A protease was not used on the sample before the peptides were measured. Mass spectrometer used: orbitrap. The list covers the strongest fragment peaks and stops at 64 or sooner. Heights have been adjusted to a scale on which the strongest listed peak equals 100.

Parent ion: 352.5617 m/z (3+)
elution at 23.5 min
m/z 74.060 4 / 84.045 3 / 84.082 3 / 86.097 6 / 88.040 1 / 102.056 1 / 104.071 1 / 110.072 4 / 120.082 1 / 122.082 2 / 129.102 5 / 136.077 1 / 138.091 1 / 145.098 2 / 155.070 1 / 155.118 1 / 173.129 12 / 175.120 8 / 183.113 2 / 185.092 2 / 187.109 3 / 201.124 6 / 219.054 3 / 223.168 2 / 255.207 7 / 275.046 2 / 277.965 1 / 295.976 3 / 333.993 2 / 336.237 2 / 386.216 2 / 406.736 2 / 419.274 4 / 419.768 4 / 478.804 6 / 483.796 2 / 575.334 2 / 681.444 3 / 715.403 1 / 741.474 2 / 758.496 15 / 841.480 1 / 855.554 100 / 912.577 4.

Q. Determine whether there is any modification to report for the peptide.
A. No, none.

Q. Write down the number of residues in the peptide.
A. It has 9 residues.

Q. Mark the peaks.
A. 175.120 = y(1) +R, 336.237 = y(5)++, 758.496 = y(6) +S, 855.554 = y(7) +P, 478.804 = y(8)++ +T, 201.124 = b(2) +VT, 741.474 = y(6)-NH3, 419.274 = y(7)-H2O++, 419.768 = y(7)-NH3++, 183.113 = b(2)-H2O, 173.129 = a(2), 185.092 = PS internal, 187.109 = SV internal, 681.444 = PSVIRK internal, 74.060 = T immonium, 84.082 = K-NH3 immonium, 86.097 = L/I immonium

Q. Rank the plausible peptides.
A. VTPSVIRKR [very high]

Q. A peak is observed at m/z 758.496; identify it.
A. m/z 758.496 = y(6); the last 6 residues (SVIRKR), charge 1+.

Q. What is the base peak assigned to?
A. The signal at m/z 855.554 is annotated y(7): the last 7 residues (PSVIRKR), charge 1+.

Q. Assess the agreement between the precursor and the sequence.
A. By calculation the m/z is 352.5610, which means an error of +2.0 ppm.